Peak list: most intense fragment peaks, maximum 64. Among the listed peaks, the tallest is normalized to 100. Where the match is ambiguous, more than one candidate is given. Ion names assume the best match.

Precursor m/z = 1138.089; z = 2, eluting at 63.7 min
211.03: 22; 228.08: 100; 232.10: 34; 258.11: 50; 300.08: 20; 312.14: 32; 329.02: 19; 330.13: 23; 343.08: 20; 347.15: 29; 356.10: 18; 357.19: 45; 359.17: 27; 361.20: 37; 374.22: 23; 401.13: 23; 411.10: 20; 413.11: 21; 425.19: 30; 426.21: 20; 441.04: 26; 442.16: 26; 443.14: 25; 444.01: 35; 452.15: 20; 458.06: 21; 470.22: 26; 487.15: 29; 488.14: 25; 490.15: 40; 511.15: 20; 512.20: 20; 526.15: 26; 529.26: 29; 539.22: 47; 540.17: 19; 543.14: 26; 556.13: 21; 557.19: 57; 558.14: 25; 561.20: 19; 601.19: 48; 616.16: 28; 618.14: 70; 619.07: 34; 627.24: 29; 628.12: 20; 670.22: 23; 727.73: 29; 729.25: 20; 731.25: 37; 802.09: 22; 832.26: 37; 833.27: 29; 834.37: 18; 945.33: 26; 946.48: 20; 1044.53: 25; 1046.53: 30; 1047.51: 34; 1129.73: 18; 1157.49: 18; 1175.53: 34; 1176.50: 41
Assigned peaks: 232.10 y2 +GR; 361.20 y3 +E; 490.15 y4 +E; 618.14 y5 +Q; 731.25 y6 +I; 832.26 y7 +T; 945.33 y8 +L; 1046.53 y9 +T; 1175.53 y10 +E; 228.08 b2 +VQ; 357.19 b3 +E; 444.01 b4 +S; 557.19 b5 +L; 670.22 b6 +I; 343.08 y3-H2O; 1157.49 y10-H2O; 211.03 b2-NH3; 539.22 b5-H2O; 329.02 a3; 529.26 a5; 729.25 a7; 558.14 b5 M+1; 619.07 y5 M+1; 946.48 y8 M+1
Matches:
  VQESLISTLEETLTIQEEGR | 99%
Calculated monoisotopic mass: 2274.1591 Da
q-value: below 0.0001
Neutral mass: 2274.163 Da
Order taken from the database: V1-Q2, S7-E10, G19-R20

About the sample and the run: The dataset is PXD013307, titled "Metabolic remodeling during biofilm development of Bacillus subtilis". Species: Bacillus subtilis subsp. subtilis NCIB 3610 = ATCC 6051 = DSM 10. Recorded for this sample: strain: NCIB 3610; material: pellicle biofilm cells; time: 28 h. Proteolytic enzyme: trypsin. The method of fragmentation was HCD. Fragments were measured at unit resolution, so match them within 0.5 m/z.